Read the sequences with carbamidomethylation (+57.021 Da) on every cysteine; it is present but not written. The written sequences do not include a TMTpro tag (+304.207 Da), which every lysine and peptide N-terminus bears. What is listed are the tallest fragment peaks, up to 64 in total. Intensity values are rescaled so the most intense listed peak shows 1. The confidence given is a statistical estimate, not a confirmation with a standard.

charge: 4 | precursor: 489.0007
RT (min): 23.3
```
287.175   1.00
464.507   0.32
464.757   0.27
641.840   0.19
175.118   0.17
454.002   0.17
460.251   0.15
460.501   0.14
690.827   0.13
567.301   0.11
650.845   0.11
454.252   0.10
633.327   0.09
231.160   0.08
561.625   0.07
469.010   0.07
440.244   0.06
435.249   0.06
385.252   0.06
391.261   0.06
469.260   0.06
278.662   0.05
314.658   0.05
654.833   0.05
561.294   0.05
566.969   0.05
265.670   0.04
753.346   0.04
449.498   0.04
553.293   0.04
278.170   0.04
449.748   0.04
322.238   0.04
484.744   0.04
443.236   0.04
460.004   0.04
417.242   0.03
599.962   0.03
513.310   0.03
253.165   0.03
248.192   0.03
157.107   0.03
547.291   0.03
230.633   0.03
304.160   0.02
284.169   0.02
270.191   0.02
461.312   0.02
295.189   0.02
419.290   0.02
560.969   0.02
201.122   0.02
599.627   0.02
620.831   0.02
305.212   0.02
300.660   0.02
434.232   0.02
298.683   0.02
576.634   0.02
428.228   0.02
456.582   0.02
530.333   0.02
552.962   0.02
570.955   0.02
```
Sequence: RS(+79.97)PERPTGDLRER - very high
Modified residues: phosphorylation on S2
Theoretical neutral mass: 1951.9914 Da
Share of listed intensity explained: 55%
Bond coverage: 6 of 12
Precursor neutral mass: 1951.974 Da
Peak labels:
y1-H2O	157.11
y1	175.12
y3 2+	230.63
b1 2+	231.16
b2-H3PO4 2+	265.67
internal LR	270.19
y4-H2O 2+	278.17
y4-NH3 2+	278.66
y4 2+	287.18
y2	304.16
intact tag	305.21
b2 2+	314.66
y3-NH3	443.24
b1	461.31
precursor-H3PO4 4+	464.51
precursor-H3PO4 4+ 13C	464.76
precursor-NH3 4+	484.74
b2-H3PO4	530.33
b9-H3PO4 2+	641.84
y11-NH3 2+	654.83
b9 2+	690.83

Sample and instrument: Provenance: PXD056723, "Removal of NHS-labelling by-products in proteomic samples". Organisms in this study: Homo sapiens and Bos taurus. Recorded for this sample: strain: Expi293; material: cell line tryptic peptides; treatment: pooled quench conditions; extract: phosphopeptide enriched (Zr IMAC); pooled channels: Tris, hydroxylamine, methylamine quench. The enzyme used for digestion was trypsin. Instrument and fragmentation method: Orbitrap Ascend, HCD.